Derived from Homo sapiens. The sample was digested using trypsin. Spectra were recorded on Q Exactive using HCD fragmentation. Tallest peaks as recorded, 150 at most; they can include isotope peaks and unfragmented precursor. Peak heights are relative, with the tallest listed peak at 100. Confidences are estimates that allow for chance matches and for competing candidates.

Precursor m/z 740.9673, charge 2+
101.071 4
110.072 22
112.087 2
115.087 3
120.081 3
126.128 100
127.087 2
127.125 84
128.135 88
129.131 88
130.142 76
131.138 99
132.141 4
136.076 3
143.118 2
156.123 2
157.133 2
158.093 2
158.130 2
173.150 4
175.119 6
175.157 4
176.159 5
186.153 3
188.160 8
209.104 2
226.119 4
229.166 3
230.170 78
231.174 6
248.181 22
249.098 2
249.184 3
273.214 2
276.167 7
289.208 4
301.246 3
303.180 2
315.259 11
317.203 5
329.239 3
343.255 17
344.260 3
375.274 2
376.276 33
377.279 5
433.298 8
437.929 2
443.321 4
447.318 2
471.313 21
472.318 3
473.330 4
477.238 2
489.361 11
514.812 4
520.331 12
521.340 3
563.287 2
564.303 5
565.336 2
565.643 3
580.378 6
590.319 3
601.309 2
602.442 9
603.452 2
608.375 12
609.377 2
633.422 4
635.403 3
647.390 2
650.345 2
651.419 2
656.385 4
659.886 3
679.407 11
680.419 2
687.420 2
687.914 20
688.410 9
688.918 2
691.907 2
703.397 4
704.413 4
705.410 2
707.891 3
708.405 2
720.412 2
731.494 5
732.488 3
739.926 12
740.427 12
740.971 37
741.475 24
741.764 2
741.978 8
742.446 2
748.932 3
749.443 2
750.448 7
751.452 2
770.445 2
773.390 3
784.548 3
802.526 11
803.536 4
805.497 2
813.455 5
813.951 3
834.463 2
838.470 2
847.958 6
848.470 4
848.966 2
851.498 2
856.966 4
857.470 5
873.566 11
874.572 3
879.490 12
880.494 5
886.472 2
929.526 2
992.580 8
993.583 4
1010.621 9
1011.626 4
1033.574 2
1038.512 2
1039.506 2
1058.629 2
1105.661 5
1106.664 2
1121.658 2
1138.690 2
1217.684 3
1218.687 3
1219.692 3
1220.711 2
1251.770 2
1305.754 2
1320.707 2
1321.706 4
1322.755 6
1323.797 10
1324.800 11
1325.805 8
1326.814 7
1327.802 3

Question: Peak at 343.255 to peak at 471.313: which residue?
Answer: Gap 128.058: glutamine (Q), residue mass 128.059.

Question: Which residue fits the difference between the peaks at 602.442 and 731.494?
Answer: gap=129.052; residue=glutamate (E); residue mass=129.043

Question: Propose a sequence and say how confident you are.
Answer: (+229.16)-LQHAAELIK(+229.16)
Estimated confidence: 99%

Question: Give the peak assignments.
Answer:
mz,ion
101.07,Imm-Q
110.07,Imm-H
126.13,tag reporter
127.13,tag reporter
128.14,tag reporter
129.13,tag reporter
130.14,tag reporter
131.14,tag reporter
132.14,tag reporter M+1
230.17,intact tag
231.17,intact tag M+1
315.26,a1
343.26,b1
344.26,b1 M+1
376.28,y1
377.28,y1 M+1
443.32,a2
471.31,b2
472.32,b2 M+1
489.36,y2
580.38,a3
602.44,y3
608.38,b3
609.38,b3 M+1
651.42,a4
679.41,b4
731.49,y4
740.97,precursor^2
741.48,precursor^2 M+1
741.98,precursor^2 M+2
750.45,b5
751.45,b5 M+1
802.53,y5
803.54,y5 M+1
851.50,a6
873.57,y6
874.57,y6 M+1
879.49,b6
880.49,b6 M+1
992.58,b7
993.58,b7 M+1
1010.62,y7
1011.63,y7 M+1
1105.66,b8
1106.66,b8 M+1
1121.66,y8-17
1138.69,y8

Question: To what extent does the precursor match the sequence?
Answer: Error +1.5 ppm vs. calculated m/z 740.9662.